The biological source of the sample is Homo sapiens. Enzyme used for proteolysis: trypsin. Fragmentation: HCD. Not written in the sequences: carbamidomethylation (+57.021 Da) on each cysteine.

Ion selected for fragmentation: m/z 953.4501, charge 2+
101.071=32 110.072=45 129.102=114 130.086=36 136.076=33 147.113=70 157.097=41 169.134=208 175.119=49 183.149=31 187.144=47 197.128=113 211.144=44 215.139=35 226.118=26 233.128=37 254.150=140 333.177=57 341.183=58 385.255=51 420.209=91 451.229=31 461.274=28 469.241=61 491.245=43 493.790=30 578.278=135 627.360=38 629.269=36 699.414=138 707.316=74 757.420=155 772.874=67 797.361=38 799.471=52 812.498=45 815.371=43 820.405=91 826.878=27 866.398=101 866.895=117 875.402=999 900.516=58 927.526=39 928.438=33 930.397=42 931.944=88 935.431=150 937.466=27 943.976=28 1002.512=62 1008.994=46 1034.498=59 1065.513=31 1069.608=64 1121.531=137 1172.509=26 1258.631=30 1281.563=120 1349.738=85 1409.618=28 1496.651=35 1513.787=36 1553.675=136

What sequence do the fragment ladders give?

The precursor, m/z 953.4501 with charge state 2+, has neutral mass 1904.886 Da.

We read the y series from the C-terminus, starting from water plus a proton (19.018):
y1 147.113: +128.095 = K
y 333.177: +186.064 = a gap consistent with W, or A + D, or E + G
y 420.209: +87.032 = S
y 491.245: +71.036 = A
y 578.278: +87.033 = S
y 707.316: +129.038 = E
y 820.405: +113.089 = L/I
y 935.431: +115.026 = D
y 1034.498: +99.067 = V
y 1121.531: +87.033 = S
y 1281.563: +160.032 = C(+57.02)
y 1409.618: +128.055 = Q
y 1496.651: +87.033 = S
y 1553.675: +57.024 = G
What remains between the final y ion and the whole peptide (MH+)? 352.22 = residues left unassigned

b series, reading in from the N-terminus, initial value a proton (1.007):
b 157.097: +156.090 = a gap consistent with R, or G + V
b 254.150: +97.053 = P

Between the cleavages of b 254.150 and y 1553.675, by the precursor mass: 99.08 = V

Together the steps give [156.090 Da]PVGSQCSVDLESAS[186.064 Da]K, with each open stretch written as its mass. I and L are not distinguished.

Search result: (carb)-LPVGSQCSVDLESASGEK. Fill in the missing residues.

(carb)-L accounts for the 156.090 gap (calc. 156.090).
GE accounts for the 186.064 gap (calc. 186.064).
Total: 1904.879 Da calculated, 1904.886 Da from the precursor.

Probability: 99%
Marked peaks: 147.113 (y1) | 333.177 (y3) | 420.209 (y4) | 491.245 (y5) | 578.278 (y6) | 707.316 (y7) | 820.405 (y8) | 935.431 (y9) | 1034.498 (y10) | 1121.531 (y11) | 1281.563 (y12) | 1409.618 (y13) | 1496.651 (y14) | 1553.675 (y15) | 826.878 (y16²⁺) | 875.402 (y17²⁺) | 157.097 (b1) | 254.150 (b2) | 130.086 (y1-NH3) | 866.398 (y17-H2O²⁺) | 866.895 (y17-NH3²⁺) | 129.102 (a1) | 169.134 (int. PV-CO) | 197.128 (int. PV) | 341.183 (int. PVGS) | 469.241 (int. PVGSQ) | 629.269 (int. PVGSQC) | 101.071 (Q immonium)